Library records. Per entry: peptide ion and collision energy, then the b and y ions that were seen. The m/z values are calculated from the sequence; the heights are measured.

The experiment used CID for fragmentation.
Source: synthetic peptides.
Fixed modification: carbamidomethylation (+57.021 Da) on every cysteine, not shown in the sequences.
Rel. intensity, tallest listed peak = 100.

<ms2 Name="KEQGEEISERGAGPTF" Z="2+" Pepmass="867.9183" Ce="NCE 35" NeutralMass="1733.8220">
<mass>258.145 364.187 386.203 421.208 443.225 492.245 549.267 572.267 593.789 622.299 657.818 675.320 686.329 701.310 705.368 734.855 739.350 785.379 803.871 814.394 834.410 901.426 921.442 1030.469 1034.526 1163.569 1186.570 1243.591 1292.612 1314.628 1349.633 1371.650 1477.692 1606.734</mass>
<i>3 9 3 9 1 2 8 9 2 2 12 1 7 12 35 7 5 52 8 21 16 5 100 15 55 44 22 7 12 22 38 16 18 17</i>
<ion>"b2" "y3" "b3" "y4" "b4" "y5" "y6" "b5" "b10 2+" "b11 2+" "b12 2+" "y13 2+" "b13 2+" "b6" "y7" "b14 2+" "y14 2+" "b15 2+" "y15 2+" "b7" "y8" "b8" "y9" "b9" "y10" "y11" "b10" "b11" "y12" "b12" "y13" "b13" "y14" "y15"</ion>
</ms2>

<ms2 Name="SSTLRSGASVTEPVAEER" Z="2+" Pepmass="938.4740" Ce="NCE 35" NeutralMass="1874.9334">
<mass>304.162 433.204 504.241 545.304 603.310 632.336 666.326 686.857 689.358 700.362 722.376 744.376 760.395 800.918 829.405 847.427 851.442 894.958 930.453 946.495 1029.521 1047.543 1116.553 1176.585 1187.590 1244.612 1331.644 1372.707 1443.744 1572.786 1701.829</mass>
<i>21 2 4 10 1 4 1 1 2 99 1 4 6 3 10 5 4 4 19 5 14 8 18 100 8 19 38 11 9 41 19</i>
<ion>"y2" "y3" "y4" "b5" "y5" "b6" "y13 2+" "b14 2+" "b7" "y6" "b15 2+" "y14 2+" "b8" "y15 2+" "y7" "b9" "y16 2+" "y17 2+" "y8" "b10" "y9" "b11" "y10" "b12" "y11" "y12" "y13" "b14" "b15" "b16" "b17"</ion>
</ms2>

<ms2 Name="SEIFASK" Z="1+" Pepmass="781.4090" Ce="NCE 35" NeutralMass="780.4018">
<mass>234.145 305.182 330.166 452.250 477.234 548.271 565.334 635.304 694.377</mass>
<i>9 31 28 61 21 26 100 16 1</i>
<ion>"y2" "y3" "b3" "y4" "b4" "b5" "y5" "b6" "y6"</ion>
</ms2>

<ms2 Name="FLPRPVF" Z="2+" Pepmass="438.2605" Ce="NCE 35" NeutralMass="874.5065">
<mass>166.086 261.160 308.184 615.361 710.435</mass>
<i>4 44 24 100 2</i>
<ion>"y1" "b2" "y5 2+" "y5" "b6"</ion>
</ms2>

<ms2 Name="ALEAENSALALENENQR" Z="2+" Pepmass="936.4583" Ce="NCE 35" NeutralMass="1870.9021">
<mass>303.178 314.171 385.208 417.220 514.251 546.263 628.294 660.306 715.326 744.358 779.876 786.363 789.349 844.398 899.447 900.940 902.433 970.484 973.470 1083.568 1086.554 1157.591 1212.611 1244.623 1326.654 1358.666 1455.696 1487.708 1558.746 1569.739 1697.798</mass>
<i>2 1 1 11 3 9 5 53 6 1 5 13 84 5 34 2 87 33 100 40 55 22 27 17 6 16 12 5 2 4 7</i>
<ion>"y2" "b3" "b4" "y3" "b5" "y4" "b6" "y5" "b7" "y13 2+" "y14 2+" "b8" "y6" "y15 2+" "b9" "y16 2+" "y7" "b10" "y8" "b11" "y9" "y10" "b12" "y11" "b13" "y12" "b14" "y13" "y14" "b15" "b16"</ion>
</ms2>

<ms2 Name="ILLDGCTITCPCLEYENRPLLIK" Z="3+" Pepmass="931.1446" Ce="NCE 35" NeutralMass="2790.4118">
<mass>340.259 427.285 455.286 512.308 573.338 583.418 637.859 672.339 694.401 739.519 773.386 774.416 822.943 853.562 886.470 902.958 953.482 987.518 1010.024 1060.548 1140.563 1145.668 1147.549 1153.534 1169.074 1210.076 1226.587 1266.618 1274.710 1283.129 1323.160 1339.671 1646.759</mass>
<i>2 2 7 1 5 3 5 4 2 1 8 5 47 2 10 37 100 4 40 51 24 2 5 2 58 1 86 2 12 65 3 3 1</i>
<ion>"b3" "y7 2+" "b4" "b5" "y9 2+" "y5" "y10 2+" "b6" "y11 2+" "y6" "b7" "y12 2+" "y13 2+" "y7" "b8" "y14 2+" "y15 2+" "b9" "y16 2+" "y17 2+" "y18 2+" "y9" "b10" "b19 2+" "y19 2+" "b20 2+" "y20 2+" "b21 2+" "y10" "y21 2+" "b22 2+" "y22 2+" "b14"</ion>
</ms2>